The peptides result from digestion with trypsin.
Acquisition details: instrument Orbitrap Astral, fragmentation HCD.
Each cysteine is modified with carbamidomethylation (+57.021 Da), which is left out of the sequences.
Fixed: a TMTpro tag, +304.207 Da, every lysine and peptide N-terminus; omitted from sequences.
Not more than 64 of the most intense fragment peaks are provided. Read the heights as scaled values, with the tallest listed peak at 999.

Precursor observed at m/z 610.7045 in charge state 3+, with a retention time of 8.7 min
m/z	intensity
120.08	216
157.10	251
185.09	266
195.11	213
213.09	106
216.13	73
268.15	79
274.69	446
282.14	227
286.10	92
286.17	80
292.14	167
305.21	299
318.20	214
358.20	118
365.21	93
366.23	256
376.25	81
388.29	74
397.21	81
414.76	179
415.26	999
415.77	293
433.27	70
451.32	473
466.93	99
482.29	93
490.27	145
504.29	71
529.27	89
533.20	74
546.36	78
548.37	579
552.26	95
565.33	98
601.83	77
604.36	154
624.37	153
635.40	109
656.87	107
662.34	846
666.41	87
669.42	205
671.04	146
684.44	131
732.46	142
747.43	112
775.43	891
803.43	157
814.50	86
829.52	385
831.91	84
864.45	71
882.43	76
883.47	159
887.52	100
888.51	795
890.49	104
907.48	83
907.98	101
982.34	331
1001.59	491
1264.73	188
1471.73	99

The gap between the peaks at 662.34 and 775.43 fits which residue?
The two peaks differ by 113.09; this matches leucine or isoleucine (L/I), residue mass 113.08.

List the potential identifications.
1) AGGGDLLLPPSPK | 0.99

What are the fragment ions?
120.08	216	none
157.10	251	internal-PS-CO
185.09	266	internal-PS
195.11	213	internal-PP
213.09	106	none
216.13	73	none
268.15	79	none
274.69	446	y2^2
282.14	227	internal-PPS
286.10	92	none
286.17	80	none
292.14	167	none
305.21	299	tag ion
318.20	214	y3^2
358.20	118	none
365.21	93	none
366.23	256	none
376.25	81	b1
388.29	74	none
397.21	81	none
414.76	179	none
415.26	999	y5^2
415.77	293	none
433.27	70	b2
451.32	473	y1
466.93	99	none
482.29	93	none
490.27	145	none
504.29	71	none
529.27	89	none
533.20	74	none
546.36	78	none
548.37	579	y2
552.26	95	none
565.33	98	none
601.83	77	none
604.36	154	none
624.37	153	none
635.40	109	y3
656.87	107	none
662.34	846	b5
666.41	87	none
669.42	205	none
671.04	146	none
684.44	131	none
732.46	142	y4
747.43	112	a6
775.43	891	b6
803.43	157	none
814.50	86	none
829.52	385	none
831.91	84	none
864.45	71	none
882.43	76	none
883.47	159	none
887.52	100	none
888.51	795	b7
890.49	104	none
907.48	83	none
907.98	101	none
982.34	331	none
1001.59	491	b8
1264.73	188	b11-H2O
1471.73	99	none

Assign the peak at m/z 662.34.
What appears at m/z 662.34 is b5, namely the first 5 residues (AGGGD), charge 1+.

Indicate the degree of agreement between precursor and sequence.
The expected m/z is 610.7042, making the error +0.5 ppm.